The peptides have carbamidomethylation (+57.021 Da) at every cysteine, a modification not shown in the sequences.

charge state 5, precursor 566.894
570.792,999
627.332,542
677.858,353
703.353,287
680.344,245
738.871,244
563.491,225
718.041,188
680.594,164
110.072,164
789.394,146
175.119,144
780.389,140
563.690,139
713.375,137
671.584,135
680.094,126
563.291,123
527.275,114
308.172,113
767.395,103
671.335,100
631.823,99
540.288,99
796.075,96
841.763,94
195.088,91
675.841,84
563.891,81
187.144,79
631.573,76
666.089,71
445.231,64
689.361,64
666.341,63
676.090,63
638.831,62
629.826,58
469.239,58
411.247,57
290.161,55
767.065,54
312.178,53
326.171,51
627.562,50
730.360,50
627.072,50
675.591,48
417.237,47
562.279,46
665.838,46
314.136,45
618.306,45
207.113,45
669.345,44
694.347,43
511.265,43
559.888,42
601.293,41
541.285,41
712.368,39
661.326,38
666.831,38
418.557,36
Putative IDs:
#1 LGHHSFSVRPGTEATISIREDEVHR, confident, 99%
Mods: none
Molecular formula: C121H192N40O39
Calculated mass: 2829.4270 Da
Bond coverage: 15 of 24
Protein: Epithelial sodium channel subunit delta (SCNN1D, P51172)
Order not fixed by the main ion series: L1-H3, S7-R9, P10-T12, I18-D21
Fragment ions:
175.119: y1
312.178: y2
411.247: y3
540.288: y4
527.275: y8(2+)
570.792: y9(2+)
627.332: y10(2+)
418.557: y10(3+)
677.858: y11(2+)
713.375: y12(2+)
718.041: y19(3+)
767.065: y20(3+)
796.075: y21(3+)
841.763: y22(3+)
308.172: b3
445.231: b4
511.265: b9(2+)
638.831: b12(2+)
703.353: b13(2+)
469.239: b13(3+)
738.871: b14(2+)
789.394: b15(2+)
562.279: y9-17(2+)
669.345: y11-17(2+)
290.161: b3-18
661.326: b6-18
629.826: b12-18(2+)
694.347: b13-18(2+)
730.360: b14-17(2+)
780.389: b15-18(2+)
417.237: a4
563.291: precursor-18(5+)
563.491: precursor-17(5+)
195.088: int(GH)
110.072: H immonium
563.690: precursor-17(5+)+i
563.891: precursor-17(5+)+2i
767.395: y20(3+)+i

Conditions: The material is from Homo sapiens. Dissociation method: HCD.